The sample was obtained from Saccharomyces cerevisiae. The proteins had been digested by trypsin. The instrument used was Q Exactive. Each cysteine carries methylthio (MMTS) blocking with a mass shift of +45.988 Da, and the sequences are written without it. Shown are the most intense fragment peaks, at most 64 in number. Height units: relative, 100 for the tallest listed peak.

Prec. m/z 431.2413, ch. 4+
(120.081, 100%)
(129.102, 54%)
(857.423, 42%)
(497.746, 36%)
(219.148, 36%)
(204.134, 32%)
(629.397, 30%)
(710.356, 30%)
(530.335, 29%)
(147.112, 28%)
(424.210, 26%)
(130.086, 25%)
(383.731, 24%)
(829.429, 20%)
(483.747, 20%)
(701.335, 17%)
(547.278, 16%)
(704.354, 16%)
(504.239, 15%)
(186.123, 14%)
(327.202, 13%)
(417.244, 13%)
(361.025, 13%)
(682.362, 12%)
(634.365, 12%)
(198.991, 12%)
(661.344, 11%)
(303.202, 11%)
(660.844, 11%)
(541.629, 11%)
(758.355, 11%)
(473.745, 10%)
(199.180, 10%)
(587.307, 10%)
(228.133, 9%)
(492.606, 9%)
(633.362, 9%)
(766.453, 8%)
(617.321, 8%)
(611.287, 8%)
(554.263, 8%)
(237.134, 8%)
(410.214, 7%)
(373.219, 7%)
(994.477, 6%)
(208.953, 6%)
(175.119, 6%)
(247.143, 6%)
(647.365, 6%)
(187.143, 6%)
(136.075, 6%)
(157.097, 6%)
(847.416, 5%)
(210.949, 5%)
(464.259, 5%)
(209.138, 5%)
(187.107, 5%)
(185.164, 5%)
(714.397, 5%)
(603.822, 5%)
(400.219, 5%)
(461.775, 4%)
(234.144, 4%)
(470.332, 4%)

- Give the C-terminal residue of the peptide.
  It is lysine (K).

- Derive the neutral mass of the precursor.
  Computed: 1720.936 Da. Method: (m/z − 1.00728) × 4.

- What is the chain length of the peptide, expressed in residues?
  16 amino acid residues.

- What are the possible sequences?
  VFNARPDGVHVINVGK
Probability: 0.99
Also possible: -

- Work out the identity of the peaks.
  120.081 -> imm. F; 129.102 -> y1-H2O; 857.423 -> b8; 219.148 -> a2; 204.134 -> y2; 629.397 -> y6; 147.112 -> y1; 130.086 -> y1-NH3; 383.731 -> y7++; 829.429 -> a8; 547.278 -> b10++; 186.123 -> y2-H2O; 327.202 -> int VIN; 417.244 -> y4; 303.202 -> y3; 541.629 -> y15+++; 228.133 -> int IN; 492.606 -> y14+++; 766.453 -> y7; 237.134 -> int VH; 247.143 -> b2; 157.097 -> int GV; 464.259 -> int HVIN; 209.138 -> int VH-CO; 187.107 -> y2-NH3; 400.219 -> y4-NH3; 461.775 -> y9++